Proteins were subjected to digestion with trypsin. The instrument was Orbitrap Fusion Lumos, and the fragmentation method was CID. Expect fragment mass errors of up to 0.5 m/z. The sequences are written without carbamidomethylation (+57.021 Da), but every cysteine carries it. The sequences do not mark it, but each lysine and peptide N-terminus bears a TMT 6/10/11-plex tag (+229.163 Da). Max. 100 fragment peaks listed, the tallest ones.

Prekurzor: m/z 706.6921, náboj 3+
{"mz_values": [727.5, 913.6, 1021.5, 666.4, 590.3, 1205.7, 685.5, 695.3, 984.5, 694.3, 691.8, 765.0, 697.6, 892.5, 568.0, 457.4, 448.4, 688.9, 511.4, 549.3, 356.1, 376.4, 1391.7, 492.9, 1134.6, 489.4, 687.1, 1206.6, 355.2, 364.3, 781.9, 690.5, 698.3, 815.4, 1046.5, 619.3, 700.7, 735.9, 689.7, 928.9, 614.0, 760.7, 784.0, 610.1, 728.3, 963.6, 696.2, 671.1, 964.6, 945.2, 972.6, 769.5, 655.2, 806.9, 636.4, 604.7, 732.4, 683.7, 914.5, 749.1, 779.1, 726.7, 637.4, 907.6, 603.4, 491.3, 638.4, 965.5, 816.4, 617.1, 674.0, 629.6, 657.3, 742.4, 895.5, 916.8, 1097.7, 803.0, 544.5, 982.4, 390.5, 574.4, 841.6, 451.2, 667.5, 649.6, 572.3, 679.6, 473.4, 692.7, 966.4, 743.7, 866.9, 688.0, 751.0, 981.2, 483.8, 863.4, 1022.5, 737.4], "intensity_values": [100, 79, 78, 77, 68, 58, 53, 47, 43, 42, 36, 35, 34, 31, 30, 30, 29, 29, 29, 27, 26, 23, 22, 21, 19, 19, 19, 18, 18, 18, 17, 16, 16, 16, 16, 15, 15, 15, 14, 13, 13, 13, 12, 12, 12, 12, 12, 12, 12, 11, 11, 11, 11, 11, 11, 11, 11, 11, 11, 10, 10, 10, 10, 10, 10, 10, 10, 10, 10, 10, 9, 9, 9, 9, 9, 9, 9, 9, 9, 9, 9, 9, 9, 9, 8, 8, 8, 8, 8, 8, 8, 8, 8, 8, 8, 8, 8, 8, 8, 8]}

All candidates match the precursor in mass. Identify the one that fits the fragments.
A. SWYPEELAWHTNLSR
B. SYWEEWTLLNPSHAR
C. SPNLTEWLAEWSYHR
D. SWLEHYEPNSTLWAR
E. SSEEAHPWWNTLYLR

A
Matching b and y ions: 22 for A, 4 for B, 3 for C, 3 for D and 7 for E.

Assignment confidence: 0.99
Fragment ions: 489.4 = y4+ | 590.3 = y5+ | 727.5 = y6+ | 364.3 = y6++ | 913.6 = y7+ | 457.4 = y7++ | 984.5 = y8+ | 492.9 = y8++ | 1097.7 = y9+ | 549.3 = y9++ | 614.0 = y10++ | 666.4 = b3+ | 892.5 = b5+ | 1021.5 = b6+ | 1134.6 = b7+ | 568.0 = b7++ | 1205.7 = b8+ | 603.4 = b8++ | 1391.7 = b9+ | 765.0 = b10++ | 815.4 = b11++ | 928.9 = b13++ | 972.6 = b14++ | 483.8 = y8-H2O++ | 863.4 = b12-H2O++ | 667.5 = b3+ 13C | 728.3 = y6+ 13C | 914.5 = y7+ 13C | 1022.5 = b6+ 13C | 1206.6 = b8+ 13C